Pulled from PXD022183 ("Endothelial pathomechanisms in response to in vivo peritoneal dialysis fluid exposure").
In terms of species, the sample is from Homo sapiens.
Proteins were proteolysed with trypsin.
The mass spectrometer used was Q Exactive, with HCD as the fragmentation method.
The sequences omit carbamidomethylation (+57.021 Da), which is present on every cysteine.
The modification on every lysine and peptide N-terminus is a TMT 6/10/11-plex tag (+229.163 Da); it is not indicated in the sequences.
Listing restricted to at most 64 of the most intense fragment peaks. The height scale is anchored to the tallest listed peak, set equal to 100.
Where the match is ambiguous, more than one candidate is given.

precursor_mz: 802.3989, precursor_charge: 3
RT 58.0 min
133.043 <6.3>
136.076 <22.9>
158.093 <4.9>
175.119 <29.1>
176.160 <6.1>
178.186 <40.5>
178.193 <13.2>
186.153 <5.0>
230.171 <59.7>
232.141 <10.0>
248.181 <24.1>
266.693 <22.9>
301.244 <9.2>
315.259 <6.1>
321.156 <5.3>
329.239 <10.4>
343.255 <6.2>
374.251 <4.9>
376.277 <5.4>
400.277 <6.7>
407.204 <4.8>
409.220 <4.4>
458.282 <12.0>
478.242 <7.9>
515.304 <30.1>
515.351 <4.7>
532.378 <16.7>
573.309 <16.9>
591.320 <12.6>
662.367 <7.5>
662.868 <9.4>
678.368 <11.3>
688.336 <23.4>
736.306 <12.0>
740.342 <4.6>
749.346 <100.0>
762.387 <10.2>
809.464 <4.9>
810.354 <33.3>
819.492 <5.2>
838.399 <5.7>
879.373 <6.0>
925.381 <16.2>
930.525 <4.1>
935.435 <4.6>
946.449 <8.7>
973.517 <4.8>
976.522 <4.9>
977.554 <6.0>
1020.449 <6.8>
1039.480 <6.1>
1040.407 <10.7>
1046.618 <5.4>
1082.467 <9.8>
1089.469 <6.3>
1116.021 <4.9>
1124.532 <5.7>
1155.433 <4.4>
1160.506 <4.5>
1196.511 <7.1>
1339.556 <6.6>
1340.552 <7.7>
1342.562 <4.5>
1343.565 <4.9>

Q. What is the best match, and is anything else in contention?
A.
#1 VADYCEDNYVQATDKR (99%)

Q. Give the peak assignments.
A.
m/z 230.171: intact tag
m/z 515.304: b3
m/z 175.119: y1
m/z 266.693: y2^2+
m/z 136.076: imm. Y
m/z 532.378: y2
m/z 678.368: b4
m/z 329.239: b1
m/z 1082.467: b7
m/z 662.868: y9^2+ 13C
m/z 301.244: a1
m/z 662.367: y9^2+
m/z 1196.511: b8
m/z 400.277: b2
m/z 133.043: imm. C(cam)
m/z 838.399: b5
m/z 1046.618: y7
m/z 819.492: y5
m/z 158.093: y1-17
m/z 515.351: y2-17
m/z 930.525: y6-17